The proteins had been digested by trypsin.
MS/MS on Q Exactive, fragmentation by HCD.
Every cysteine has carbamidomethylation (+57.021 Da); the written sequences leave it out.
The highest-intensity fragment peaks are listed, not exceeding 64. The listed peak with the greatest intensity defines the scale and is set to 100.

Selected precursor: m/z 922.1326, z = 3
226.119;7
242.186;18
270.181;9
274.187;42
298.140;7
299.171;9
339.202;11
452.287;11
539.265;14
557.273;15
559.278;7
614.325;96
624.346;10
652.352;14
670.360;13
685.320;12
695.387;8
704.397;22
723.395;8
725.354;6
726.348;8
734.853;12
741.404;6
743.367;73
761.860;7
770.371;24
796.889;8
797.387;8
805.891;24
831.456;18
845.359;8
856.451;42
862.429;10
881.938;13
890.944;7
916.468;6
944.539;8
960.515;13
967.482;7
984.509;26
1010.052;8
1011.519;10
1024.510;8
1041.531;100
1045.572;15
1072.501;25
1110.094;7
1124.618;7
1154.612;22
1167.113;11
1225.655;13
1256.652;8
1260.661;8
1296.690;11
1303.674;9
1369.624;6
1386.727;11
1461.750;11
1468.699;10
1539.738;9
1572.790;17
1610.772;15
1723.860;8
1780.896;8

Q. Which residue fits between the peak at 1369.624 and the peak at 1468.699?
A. The distance between the peaks is 99.075, which fits the residue mass of valine (V), 99.068.

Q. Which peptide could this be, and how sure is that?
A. SASDANEAVARPEAVAALGQLEPAGDVR (prob. 99%)

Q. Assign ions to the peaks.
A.
226.12: int PAG
274.19: y(2)
298.14: int PEA
299.17: int LGQ
614.33: y(6)
685.32: b(14)++
725.35: y(7)-H2O
734.85: b(15)++
743.37: y(7)
761.86: b(16)-NH3++
770.37: b(16)++
796.89: b(17)-H2O++
797.39: b(17)-H2O++ iso1
805.89: b(17)++
845.36: b(9)
856.45: y(8)
862.43: b(18)++
881.94: b(19)-H2O++
890.94: b(19)++
960.52: y(19)++
967.48: y(9)-NH3
984.51: y(9)
1010.05: y(20)++
1011.52: b(21)++
1024.51: y(10)-NH3
1041.53: y(10)
1045.57: y(21)++
1072.50: b(11)
1110.09: y(22)++
1154.61: y(11)
1167.11: y(23)++
1225.66: y(12)
1296.69: y(13)
1369.62: b(14)
1468.70: b(15)
1539.74: b(16)
1610.77: b(17)
1723.86: b(18)

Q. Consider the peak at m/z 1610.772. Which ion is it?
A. It is b(17) at m/z 1610.772: the first 17 residues (SASDANEAVARPEAVAA), charge 1+.

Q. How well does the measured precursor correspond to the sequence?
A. The calculated m/z equals 922.1335; accordingly, the error equals -1.0 ppm.